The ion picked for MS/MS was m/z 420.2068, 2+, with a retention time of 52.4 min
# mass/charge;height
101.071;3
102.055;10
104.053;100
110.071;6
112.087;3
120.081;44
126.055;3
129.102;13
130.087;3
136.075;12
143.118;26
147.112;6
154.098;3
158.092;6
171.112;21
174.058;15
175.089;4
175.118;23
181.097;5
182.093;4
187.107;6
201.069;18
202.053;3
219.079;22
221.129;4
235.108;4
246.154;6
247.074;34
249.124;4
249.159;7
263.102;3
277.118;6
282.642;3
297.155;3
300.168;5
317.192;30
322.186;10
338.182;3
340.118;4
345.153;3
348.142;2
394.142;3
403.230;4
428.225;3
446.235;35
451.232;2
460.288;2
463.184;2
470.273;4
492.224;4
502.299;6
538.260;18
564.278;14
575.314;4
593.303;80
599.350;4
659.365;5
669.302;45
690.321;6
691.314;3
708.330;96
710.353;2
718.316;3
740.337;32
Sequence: VAMSEFR, 99%
Modified residues: none | Chemical formula: C36H58N10O11S | Theoretical neutral mass: 838.4007 Da | Error: -2.0 ppm | Matched intensity: 39% | Bond coverage: 6 of 6 | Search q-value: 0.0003 | Order taken from the database: none
Explained peaks: 104.053: imm. M | 669.302: y5 | 120.081: imm. F | 740.337: y6 | 143.118: a2 | 175.118: y1 | 171.112: b2 | 538.260: y4 | 102.055: imm. E | 322.186: y2 | 158.092: y1-NH3 | 112.087: imm. R-NH3 | 451.232: y3
Likely also present: MDFEAAR (2+), giving 246.154: y2 | 247.074: b2 | 317.192: y3 | 394.142: b3 | 446.235: y4 | 593.303: y5 | 708.330: y6

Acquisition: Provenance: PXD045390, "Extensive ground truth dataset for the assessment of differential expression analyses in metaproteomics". For digestion, trypsin was used. How were the spectra acquired? On Orbitrap Exploris 480, using HCD.